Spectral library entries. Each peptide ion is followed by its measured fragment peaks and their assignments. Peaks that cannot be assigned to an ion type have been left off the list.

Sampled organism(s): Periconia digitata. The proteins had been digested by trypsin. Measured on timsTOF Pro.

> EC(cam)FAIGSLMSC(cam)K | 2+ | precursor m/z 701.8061
262.0820 2 a(2)
272.0690 3 b(2)-H2O
290.0770 8 b(2)
394.1690 7 y(3)
419.1350 16 b(3)-H2O
437.1440 8 b(3)
448.2210 3 y(8)++
490.1720 15 b(4)-H2O
508.1820 18 b(4)
525.2120 7 y(4)
603.2550 5 b(5)-H2O
621.2670 13 b(5)
725.3270 11 y(6)
782.3510 100 y(7)
895.4300 50 y(8)
948.4590 3 y(9)-H2O
966.4680 44 y(9)
1113.5360 28 y(10)
Estimated confidence: confident, 99%

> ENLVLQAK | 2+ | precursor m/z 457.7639
218.1490 3 y(2)
244.0890 4 b(2)
346.2030 7 y(3)
357.1740 5 b(3)
438.2320 6 b(4)-H2O
442.2660 1 y(4)-NH3
558.3540 100 y(5)
654.4080 4 y(6)-NH3
671.4400 55 y(6)
768.4480 6 y(7)-NH3
785.4860 7 y(7)
Estimated confidence: confident, 99%